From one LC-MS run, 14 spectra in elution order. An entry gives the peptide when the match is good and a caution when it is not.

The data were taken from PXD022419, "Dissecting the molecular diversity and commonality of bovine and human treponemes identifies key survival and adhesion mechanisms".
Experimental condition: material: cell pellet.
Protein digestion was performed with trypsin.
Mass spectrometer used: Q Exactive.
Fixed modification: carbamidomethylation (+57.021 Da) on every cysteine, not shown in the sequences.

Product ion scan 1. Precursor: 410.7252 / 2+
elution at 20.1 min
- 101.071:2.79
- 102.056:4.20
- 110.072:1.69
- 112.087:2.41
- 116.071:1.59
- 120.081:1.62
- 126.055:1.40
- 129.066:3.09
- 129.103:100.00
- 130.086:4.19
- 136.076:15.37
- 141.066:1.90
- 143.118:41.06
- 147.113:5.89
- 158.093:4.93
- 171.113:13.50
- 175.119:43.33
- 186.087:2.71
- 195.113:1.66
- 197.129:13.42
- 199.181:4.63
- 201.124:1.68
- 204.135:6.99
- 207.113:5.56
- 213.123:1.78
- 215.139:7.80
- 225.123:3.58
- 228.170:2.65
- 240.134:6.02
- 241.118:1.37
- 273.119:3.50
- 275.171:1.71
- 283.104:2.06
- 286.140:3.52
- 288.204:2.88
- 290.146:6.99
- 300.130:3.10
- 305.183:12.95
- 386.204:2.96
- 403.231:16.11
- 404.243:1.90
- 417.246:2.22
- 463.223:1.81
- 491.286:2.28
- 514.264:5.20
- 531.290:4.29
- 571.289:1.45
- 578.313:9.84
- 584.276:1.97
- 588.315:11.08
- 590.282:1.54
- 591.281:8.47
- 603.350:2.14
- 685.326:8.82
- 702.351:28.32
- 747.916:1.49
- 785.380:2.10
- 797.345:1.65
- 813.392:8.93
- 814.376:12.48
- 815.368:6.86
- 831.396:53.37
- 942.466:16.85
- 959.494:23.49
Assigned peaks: 147.113 = y1; 204.135 = y2; 305.183 = y3; 404.243 = y4; 491.286 = y5; 578.313 = y6; 129.103 = y1-H2O; 130.086 = y1-NH3; 225.123 = b2-H2O; 102.056 = a1; 215.139 = a2
Candidate: ELSSVTGK [probable, 90%]
Observed mass: 819.436 Da
Probable co-eluting peptide: VAVKENGQLDR/3 at m/z 410.23, with 171.113 = b2; 175.119 = y1; 290.146 = y2; 403.231 = y3; 531.290 = y4; 588.315 = y5; 702.351 = y6; 831.396 = y7; 959.494 = y8

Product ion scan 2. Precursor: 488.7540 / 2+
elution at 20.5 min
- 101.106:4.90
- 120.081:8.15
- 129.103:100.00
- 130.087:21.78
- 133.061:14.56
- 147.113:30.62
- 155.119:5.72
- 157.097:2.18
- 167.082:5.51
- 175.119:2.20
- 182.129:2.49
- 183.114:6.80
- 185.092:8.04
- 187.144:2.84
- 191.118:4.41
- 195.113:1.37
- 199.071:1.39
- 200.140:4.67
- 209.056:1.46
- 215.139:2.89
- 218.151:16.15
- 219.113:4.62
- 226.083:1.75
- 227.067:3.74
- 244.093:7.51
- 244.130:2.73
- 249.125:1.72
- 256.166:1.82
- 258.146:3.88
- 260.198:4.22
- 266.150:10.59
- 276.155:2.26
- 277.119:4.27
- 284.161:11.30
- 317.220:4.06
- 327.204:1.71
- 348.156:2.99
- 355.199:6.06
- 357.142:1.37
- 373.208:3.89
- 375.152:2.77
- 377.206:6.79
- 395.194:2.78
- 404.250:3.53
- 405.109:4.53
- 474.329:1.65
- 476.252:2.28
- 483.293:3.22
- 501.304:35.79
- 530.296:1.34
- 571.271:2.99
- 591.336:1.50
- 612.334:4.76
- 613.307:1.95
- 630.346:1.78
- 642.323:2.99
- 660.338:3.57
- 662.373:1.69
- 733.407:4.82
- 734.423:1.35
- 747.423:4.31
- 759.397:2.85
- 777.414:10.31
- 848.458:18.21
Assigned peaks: 147.113 = y1; 276.155 = y2; 377.206 = y3; 591.336 = y5; 662.373 = y6; 733.407 = y7; 244.093 = b2; 129.103 = y1-H2O; 130.087 = y1-NH3; 258.146 = y2-H2O; 226.083 = b2-H2O; 227.067 = b2-NH3; 101.106 = immonium K
Candidate: DQAATITEK [probable, 90%]
Observed mass: 975.493 Da
Probable co-eluting peptide: KAFEPSVAK/2 at m/z 488.78, with 200.140 = b2; 218.151 = y2; 317.220 = y3; 404.250 = y4; 476.252 = b4; 501.304 = y5; 630.346 = y6; 660.338 = b6; 777.414 = y7; 848.458 = y8

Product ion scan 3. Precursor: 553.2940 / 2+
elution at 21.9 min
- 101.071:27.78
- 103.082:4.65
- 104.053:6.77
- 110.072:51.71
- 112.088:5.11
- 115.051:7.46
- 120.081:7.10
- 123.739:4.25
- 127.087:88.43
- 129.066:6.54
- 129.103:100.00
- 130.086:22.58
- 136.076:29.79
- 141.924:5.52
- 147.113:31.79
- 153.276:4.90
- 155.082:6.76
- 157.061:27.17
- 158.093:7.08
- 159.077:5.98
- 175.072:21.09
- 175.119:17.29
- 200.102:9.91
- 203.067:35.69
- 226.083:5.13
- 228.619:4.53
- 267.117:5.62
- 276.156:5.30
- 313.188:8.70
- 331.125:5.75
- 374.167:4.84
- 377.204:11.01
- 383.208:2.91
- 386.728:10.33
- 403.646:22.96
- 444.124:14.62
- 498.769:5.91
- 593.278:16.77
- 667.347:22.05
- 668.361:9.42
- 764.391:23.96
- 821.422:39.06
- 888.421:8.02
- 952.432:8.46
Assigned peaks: nothing assigned
Candidate: no confident match
Observed mass: 1104.573 Da

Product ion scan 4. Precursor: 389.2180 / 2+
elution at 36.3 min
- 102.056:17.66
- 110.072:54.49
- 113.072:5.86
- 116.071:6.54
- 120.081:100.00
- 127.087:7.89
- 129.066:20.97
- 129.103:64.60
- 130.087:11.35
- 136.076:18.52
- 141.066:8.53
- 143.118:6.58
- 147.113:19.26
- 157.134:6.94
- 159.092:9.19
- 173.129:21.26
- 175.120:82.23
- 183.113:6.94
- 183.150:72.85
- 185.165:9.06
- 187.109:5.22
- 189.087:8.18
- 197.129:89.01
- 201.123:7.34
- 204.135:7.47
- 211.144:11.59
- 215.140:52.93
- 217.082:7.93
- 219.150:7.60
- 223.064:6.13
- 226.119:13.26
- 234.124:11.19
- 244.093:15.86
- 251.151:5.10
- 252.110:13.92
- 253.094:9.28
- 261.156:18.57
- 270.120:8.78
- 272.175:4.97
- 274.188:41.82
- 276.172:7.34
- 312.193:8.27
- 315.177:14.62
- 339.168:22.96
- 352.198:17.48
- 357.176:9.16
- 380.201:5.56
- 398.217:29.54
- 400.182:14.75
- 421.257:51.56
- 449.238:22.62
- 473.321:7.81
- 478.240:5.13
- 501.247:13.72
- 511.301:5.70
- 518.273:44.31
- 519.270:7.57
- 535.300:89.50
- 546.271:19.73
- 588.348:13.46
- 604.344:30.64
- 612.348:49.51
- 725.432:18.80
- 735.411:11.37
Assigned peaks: nothing assigned
Candidate: no confident match
Observed mass: 776.421 Da

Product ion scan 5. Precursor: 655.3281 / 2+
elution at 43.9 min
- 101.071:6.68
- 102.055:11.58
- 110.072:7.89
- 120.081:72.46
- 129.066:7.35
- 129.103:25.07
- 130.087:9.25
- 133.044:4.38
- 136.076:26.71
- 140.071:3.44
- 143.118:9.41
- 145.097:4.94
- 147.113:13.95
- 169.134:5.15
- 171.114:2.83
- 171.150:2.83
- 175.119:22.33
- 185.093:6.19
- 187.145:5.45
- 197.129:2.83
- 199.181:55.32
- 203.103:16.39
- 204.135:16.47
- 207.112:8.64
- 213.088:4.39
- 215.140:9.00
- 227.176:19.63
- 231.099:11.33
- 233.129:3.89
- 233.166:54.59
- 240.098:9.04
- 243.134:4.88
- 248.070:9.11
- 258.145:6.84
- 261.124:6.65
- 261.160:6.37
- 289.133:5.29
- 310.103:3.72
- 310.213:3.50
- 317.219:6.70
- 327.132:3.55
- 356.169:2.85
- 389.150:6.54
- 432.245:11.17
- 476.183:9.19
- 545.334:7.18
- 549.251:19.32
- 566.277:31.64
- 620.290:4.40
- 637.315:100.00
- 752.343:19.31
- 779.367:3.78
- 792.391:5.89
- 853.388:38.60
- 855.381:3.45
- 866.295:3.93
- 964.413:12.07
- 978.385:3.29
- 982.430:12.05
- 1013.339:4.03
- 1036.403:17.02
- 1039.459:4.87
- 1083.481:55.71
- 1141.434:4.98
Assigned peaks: 175.119 = y1; 566.277 = y4; 637.315 = y5; 752.343 = y6; 853.388 = y7; 982.430 = y8; 1083.481 = y9; 227.176 = b2; 289.133 = y2-NH3; 549.251 = y4-NH3; 620.290 = y5-NH3; 964.413 = y8-H2O; 310.213 = b3-H2O; 199.181 = a2; 187.145 = internal LT-CO; 197.129 = internal LT-H2O; 203.103 = internal TE-CO; 213.088 = internal TE-H2O; 215.140 = internal LT; 231.099 = internal TE; 233.129 = internal PY-CO; 261.124 = internal PY; 102.055 = immonium E; 136.076 = immonium Y
Candidate: LLTETDAPYMR [secure, 99%]
Observed mass: 1308.642 Da

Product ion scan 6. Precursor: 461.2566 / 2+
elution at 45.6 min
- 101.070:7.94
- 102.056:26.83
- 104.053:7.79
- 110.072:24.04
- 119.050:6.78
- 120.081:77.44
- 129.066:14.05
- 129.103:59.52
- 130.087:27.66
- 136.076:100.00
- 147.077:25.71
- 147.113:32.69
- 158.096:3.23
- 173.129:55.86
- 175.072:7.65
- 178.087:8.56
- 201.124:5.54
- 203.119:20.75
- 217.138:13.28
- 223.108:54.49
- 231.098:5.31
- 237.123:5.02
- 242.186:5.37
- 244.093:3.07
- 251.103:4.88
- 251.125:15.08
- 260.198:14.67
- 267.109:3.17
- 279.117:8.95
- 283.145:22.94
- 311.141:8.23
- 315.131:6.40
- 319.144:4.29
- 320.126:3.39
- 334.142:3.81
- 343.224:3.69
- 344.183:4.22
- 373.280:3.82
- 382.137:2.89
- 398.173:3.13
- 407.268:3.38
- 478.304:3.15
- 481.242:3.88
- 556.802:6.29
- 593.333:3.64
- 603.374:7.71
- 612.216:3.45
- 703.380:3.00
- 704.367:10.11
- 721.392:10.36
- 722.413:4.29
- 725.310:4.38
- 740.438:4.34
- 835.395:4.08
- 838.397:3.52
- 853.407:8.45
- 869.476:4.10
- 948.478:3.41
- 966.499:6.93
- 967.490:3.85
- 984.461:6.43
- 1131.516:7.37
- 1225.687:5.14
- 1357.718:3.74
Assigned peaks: 147.113 = y1; 260.198 = y2; 407.268 = y3; 478.304 = y4; 593.333 = y5; 721.392 = y6; 201.124 = b2; 129.103 = y1-H2O; 130.087 = y1-NH3; 242.186 = y2-H2O; 703.380 = y6-H2O; 704.367 = y6-NH3; 173.129 = a2; 315.131 = internal QDA; 334.142 = internal DAF; 101.070 = immonium Q; 120.081 = immonium F
Candidate: SIQDAFLK [secure, 98%]
Observed mass: 920.499 Da
Probable co-eluting peptide: SSYFMLKDEHTELLK/4 at m/z 460.99, with 175.072 = b2; 373.280 = y3; 603.374 = y5; 740.438 = y6; 869.476 = y7; 1225.687 = y10

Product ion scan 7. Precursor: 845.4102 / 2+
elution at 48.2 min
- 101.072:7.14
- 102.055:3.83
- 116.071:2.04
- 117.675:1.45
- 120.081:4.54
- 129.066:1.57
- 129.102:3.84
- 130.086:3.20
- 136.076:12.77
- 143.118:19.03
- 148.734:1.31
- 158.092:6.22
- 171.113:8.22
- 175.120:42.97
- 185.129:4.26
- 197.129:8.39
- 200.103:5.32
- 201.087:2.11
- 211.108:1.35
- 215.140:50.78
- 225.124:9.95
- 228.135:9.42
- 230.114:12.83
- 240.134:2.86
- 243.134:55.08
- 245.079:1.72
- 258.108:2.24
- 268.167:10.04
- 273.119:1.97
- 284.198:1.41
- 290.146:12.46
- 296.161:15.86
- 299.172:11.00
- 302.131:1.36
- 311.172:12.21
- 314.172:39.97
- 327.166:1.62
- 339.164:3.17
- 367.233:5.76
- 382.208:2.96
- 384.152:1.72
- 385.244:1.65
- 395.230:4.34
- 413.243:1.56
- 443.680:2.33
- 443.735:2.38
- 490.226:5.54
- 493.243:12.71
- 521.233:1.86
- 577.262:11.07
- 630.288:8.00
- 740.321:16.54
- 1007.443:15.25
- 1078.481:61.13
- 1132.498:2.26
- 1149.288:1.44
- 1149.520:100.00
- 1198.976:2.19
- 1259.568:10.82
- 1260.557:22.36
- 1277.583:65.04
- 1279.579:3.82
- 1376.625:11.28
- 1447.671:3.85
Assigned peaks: nothing assigned
Candidate: no confident match
Observed mass: 1688.806 Da

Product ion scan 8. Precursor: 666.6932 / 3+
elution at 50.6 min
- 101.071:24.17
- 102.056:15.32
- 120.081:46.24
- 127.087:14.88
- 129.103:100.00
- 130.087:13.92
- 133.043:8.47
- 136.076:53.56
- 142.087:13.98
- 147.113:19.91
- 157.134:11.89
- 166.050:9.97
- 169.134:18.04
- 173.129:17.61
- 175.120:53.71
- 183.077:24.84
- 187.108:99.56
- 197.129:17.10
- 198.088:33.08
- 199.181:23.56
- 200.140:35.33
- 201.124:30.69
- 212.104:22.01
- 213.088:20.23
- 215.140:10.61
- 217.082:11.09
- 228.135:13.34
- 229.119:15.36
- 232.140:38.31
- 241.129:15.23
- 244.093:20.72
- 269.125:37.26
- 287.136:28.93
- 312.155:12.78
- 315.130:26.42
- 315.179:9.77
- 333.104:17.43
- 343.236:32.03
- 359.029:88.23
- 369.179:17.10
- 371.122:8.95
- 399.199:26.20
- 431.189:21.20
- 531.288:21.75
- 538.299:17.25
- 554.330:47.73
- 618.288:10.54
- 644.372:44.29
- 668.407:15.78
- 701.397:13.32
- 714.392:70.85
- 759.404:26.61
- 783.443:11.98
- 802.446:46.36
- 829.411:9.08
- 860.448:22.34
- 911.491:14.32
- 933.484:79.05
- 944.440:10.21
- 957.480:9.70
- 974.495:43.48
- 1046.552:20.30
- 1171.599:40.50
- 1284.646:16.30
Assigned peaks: 147.113 = y1; 343.236 = y3; 554.330 = y5; 1171.599 = y10; 315.130 = b3; 129.103 = y1-H2O; 130.087 = y1-NH3; 829.411 = y7-NH3; 183.077 = b2-NH3; 287.136 = a3; 101.071 = immonium Q; 102.056 = immonium E; 136.076 = immonium Y
Candidate: AQDLSAKIPDLYEPNPVK [probable, 85%]
Observed mass: 1997.058 Da

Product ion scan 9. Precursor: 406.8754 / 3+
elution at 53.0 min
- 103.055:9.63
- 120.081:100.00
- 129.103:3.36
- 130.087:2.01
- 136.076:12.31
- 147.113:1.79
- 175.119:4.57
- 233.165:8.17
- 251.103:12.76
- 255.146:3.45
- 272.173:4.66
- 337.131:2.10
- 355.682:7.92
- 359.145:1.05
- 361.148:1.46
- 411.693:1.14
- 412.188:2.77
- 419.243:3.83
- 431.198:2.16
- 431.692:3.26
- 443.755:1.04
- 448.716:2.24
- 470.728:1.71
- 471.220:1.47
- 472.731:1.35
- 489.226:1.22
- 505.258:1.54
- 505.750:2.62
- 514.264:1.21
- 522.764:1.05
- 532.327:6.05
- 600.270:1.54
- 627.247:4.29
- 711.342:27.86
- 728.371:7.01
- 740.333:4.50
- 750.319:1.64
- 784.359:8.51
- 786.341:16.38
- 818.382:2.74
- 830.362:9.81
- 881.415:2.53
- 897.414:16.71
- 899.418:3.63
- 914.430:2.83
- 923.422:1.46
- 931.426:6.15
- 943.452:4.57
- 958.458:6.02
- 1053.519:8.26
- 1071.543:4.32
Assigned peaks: nothing assigned
Candidate: unknown
Observed mass: 1217.604 Da

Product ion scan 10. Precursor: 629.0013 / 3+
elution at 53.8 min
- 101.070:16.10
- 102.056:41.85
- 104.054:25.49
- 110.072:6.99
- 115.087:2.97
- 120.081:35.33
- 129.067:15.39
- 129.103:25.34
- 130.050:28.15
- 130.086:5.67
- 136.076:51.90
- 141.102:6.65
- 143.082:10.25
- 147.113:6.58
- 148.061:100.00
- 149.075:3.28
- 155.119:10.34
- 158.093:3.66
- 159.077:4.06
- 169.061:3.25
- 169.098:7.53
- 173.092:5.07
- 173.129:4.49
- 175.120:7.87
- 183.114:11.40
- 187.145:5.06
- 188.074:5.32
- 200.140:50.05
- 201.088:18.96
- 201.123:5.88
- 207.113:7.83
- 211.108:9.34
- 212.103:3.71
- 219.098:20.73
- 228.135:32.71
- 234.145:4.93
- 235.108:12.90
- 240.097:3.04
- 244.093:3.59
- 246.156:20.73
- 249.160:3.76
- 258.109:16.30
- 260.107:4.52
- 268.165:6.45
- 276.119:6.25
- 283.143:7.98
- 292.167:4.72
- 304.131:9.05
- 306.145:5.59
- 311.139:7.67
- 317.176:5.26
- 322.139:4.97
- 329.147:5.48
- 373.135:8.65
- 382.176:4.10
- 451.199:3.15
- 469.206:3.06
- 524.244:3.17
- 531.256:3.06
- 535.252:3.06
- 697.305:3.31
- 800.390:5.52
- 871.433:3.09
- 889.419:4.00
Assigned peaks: 175.120 = y1; 246.156 = y2; 524.244 = y4; 800.390 = y6; 871.433 = y7; 292.167 = b2; 158.093 = y1-NH3; 101.070 = immonium Q; 136.076 = immonium Y
Candidate: YKIPAVVDQAYIYDAR [uncertain, 40%]
Observed mass: 1883.982 Da

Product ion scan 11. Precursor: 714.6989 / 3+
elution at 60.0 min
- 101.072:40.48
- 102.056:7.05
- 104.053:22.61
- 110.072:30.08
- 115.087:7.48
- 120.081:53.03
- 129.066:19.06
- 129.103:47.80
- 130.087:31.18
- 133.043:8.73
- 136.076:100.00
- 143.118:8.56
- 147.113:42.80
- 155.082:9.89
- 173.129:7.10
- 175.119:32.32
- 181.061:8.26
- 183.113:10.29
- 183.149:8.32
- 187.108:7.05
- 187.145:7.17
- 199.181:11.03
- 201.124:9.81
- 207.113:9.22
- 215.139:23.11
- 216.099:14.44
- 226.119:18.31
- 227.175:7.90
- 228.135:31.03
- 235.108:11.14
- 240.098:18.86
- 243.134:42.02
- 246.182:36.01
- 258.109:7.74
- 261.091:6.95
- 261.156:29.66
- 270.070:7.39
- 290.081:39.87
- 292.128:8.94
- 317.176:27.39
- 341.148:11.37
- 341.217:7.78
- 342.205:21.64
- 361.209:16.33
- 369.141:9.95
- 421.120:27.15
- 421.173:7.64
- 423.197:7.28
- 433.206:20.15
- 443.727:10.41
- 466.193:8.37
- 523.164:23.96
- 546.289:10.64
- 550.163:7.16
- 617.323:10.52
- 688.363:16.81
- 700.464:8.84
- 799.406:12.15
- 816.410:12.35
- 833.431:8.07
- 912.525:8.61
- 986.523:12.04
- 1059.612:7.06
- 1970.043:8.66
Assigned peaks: nothing assigned
Candidate: no peptide assigned
Observed mass: 2141.075 Da
Seems to contain ions of: IEVIDGNAGPGMGIQAALGDGGK/3 at m/z 714.03, with 147.113 = y1; 243.134 = b2; 261.156 = y3; 342.205 = b3; 433.206 = y5; 546.289 = y6; 617.323 = y7; 688.363 = y8; 986.523 = y11

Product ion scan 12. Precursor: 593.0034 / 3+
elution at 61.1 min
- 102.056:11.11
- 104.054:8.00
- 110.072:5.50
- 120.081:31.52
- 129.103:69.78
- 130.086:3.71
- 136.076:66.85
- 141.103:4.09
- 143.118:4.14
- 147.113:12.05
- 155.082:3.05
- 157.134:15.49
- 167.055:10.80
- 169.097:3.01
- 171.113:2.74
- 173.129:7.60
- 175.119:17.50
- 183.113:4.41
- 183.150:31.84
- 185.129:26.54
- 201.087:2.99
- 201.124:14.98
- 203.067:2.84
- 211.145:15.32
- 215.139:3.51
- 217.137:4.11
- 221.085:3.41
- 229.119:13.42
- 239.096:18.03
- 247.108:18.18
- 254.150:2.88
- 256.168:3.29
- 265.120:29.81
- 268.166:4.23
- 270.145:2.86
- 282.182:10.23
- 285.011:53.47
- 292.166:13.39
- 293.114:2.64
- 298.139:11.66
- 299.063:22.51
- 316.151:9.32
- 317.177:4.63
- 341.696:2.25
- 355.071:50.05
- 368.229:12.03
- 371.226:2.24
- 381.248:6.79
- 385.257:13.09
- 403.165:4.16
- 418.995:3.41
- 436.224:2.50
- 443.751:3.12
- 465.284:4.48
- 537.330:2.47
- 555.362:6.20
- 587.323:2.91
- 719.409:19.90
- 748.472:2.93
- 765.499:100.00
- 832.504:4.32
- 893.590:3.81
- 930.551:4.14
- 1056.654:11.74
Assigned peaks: 175.119 = y1; 385.257 = y3; 555.362 = y5; 765.499 = y7; 893.590 = y8; 1056.654 = y9; 293.114 = b2; 368.229 = y3-NH3; 748.472 = y7-NH3; 102.056 = a1; 265.120 = a2; 587.323 = prec-NH3 3+; 268.166 = internal PIG; 298.139 = internal LDS-H2O; 316.151 = internal LDS; 381.248 = internal PIGL; 136.076 = immonium Y
Candidate: EYLDSIYKPIGLPIR [probable, 90%]
Observed mass: 1775.988 Da

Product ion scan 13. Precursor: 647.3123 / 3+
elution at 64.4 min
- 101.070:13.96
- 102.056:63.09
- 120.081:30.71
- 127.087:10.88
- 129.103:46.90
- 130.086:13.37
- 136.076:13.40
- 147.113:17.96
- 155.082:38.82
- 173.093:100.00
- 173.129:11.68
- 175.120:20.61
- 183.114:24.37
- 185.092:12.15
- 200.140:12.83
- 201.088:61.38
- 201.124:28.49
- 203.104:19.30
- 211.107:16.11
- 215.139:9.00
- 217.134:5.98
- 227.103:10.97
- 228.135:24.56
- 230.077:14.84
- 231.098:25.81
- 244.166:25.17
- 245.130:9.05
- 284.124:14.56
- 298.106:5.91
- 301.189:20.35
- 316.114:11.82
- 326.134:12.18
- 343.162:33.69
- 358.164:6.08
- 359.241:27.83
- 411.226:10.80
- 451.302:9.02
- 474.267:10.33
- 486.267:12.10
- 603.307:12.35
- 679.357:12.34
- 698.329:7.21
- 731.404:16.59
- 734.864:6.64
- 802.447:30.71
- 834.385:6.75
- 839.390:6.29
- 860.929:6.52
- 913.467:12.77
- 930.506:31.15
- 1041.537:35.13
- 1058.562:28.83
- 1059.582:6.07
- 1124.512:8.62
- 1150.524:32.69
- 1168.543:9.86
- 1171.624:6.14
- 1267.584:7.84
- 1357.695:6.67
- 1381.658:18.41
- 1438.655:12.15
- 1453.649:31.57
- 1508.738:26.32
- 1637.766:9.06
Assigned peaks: nothing assigned
Candidate: unassigned
Observed mass: 1938.915 Da
Seems to contain ions of: LNDLEDALQQAKEDLAR/3 at m/z 648.00, with 175.120 = y1; 228.135 = b2; 343.162 = b3; 359.241 = y3; 474.267 = y4; 603.307 = y5; 731.404 = y6; 802.447 = y7; 930.506 = y8; 1058.562 = y9

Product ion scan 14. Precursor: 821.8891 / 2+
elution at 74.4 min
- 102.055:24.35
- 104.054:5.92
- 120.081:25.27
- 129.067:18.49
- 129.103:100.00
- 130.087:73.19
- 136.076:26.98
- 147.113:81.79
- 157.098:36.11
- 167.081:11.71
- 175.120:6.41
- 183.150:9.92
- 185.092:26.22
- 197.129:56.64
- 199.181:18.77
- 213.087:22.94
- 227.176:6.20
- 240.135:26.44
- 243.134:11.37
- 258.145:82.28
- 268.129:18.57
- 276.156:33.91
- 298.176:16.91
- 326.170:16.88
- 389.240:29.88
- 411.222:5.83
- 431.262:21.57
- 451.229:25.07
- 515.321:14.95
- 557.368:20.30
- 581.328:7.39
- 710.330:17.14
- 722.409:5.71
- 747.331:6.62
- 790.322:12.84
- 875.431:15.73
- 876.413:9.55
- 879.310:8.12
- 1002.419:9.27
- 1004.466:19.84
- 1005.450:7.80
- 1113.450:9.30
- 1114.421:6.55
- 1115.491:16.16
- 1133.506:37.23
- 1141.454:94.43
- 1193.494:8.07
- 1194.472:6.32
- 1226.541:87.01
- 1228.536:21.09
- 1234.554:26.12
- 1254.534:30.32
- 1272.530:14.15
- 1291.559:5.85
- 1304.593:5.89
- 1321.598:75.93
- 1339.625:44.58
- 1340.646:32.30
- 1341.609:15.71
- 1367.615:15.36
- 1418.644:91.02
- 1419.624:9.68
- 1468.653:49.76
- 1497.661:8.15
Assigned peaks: nothing assigned
Candidate: none found
Observed mass: 1641.764 Da